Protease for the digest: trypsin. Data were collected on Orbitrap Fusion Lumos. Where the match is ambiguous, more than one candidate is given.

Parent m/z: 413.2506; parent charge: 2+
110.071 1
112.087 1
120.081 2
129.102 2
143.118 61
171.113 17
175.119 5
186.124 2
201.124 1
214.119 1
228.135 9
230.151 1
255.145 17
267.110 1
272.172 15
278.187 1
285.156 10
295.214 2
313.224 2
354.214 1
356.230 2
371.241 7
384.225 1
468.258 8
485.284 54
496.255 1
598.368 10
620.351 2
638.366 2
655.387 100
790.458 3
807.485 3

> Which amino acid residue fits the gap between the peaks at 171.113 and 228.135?
Observed 57.022, residue mass 57.021, matched to glycine (G).

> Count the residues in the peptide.
Its length is 8 residues.

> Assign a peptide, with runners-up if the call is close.
GLGINVPR 99%

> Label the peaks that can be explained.
112.087  imm(R-17)
143.118  a2
171.113  b2
175.119  y1
186.124  internal NV-28
214.119  internal NV
228.135  b3
255.145  y2-17
272.172  y2
285.156  internal GIN
354.214  y3-17
371.241  y3
384.225  internal GINV
468.258  y4-17
485.284  y4
598.368  y5
638.366  y6-17
655.387  y6

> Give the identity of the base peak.
m/z 655.387, ion y6, the last 6 residues (GINVPR), charge 1+.

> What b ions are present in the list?
b2 and b3.